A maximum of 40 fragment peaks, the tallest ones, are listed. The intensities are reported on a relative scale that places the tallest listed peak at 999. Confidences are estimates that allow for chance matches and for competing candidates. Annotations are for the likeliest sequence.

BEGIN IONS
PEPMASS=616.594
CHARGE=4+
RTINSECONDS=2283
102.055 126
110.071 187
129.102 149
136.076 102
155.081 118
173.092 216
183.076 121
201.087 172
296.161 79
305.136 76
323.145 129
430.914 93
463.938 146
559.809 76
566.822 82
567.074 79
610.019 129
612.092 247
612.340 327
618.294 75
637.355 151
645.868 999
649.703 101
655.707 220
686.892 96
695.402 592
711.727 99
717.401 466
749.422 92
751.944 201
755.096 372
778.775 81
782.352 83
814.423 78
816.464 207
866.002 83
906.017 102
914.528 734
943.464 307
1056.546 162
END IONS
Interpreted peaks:
ion	m/z
y11++	645.868
y11+++	430.914
y12++	695.402
y12+++	463.938
y13++	751.944
y14++	816.464
y15++	866.002
y16++	914.528
y16+++	610.019
y17+++	655.707
y19+++	717.401
y20+++	755.096
y21+++	778.775
b2	201.087
y11-NH3++	637.355
y12-NH3++	686.892
y16-NH3++	906.017
b2-H2O	183.076
b3-H2O	296.161
b6-H2O	618.294
b8-H2O	814.423
b9-H2O	943.464
b10-H2O	1056.546
a1	102.055
a2	173.092
p-H2O++++	612.092
p-NH3++++	612.340
internal-GQH	323.145
imm H	110.071
Likeliest peptide: EALGQHPVEIVGAKIRSLFERN
Chance of being right: 0.90
Modifications: none; Monoisotopic mass: 2462.3394 Da; Explained intensity: 87%; Cleavages seen: 10 of 21; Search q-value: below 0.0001; Protein: Ketol-acid reductoisomerase (NADP(+)) (ilvC, B2URB8); Precursor neutral mass: 2462.347 Da; Order not fixed by the main ion series: G4-Q5, G12-N22

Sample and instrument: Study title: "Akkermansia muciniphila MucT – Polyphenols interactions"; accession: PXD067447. The sample analysed here came from Akkermansia muciniphila ATCC BAA-835. Conditions of this sample: strain: MucT (ATCC BAA-835); material: cells; medium: basal medium; treatment: vehicle control; time: 12 h. enzyme=trypsin. The measurements used Orbitrap Exploris 480 as the mass spectrometer and HCD for fragmentation.